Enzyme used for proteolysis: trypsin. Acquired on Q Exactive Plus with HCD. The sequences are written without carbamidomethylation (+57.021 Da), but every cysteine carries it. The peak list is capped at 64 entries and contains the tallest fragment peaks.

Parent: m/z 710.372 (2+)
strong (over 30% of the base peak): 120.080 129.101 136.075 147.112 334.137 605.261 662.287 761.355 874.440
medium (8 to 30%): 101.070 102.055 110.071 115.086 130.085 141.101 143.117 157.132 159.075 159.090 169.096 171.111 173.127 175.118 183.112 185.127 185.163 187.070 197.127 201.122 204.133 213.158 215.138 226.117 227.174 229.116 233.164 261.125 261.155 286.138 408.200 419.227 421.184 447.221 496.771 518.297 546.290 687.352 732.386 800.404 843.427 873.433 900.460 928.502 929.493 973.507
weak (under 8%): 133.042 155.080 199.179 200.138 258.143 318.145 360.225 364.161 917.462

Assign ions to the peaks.
147.112 (y(1)), 204.133 (y(2)), 364.161 (y(3)), 421.184 (y(4)), 605.261 (y(6)), 662.287 (y(7)), 761.355 (y(8)), 874.440 (y(9)), 973.507 (y(10)), 187.070 (b(2)), 334.137 (b(3)), 447.221 (b(4)), 546.290 (b(5)), 129.101 (y(1)-18), 130.085 (y(1)-17), 159.075 (a(2)), 419.227 (a(4)), 518.297 (a(5)), 155.080 (internal GP), 185.163 (internal LV-28), 213.158 (internal LV), 233.164 (internal FL-28), 261.155 (internal FL), 360.225 (internal FLV), 102.055 (E immonium), 120.080 (F immonium), 133.042 (C(cam) immonium)

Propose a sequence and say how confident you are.
GEFLVLVGPSGCGK
How sure: 99%
Alternatives: none

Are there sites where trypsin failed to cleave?
No site was missed.

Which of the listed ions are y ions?
y1, y2, y3, y4, y6, y7, y8, y9 and y10.

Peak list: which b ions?
b2, b3, b4 and b5.

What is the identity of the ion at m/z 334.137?
You are looking at b(3) at m/z 334.137, which corresponds to the first 3 residues (GEF), charge 1+.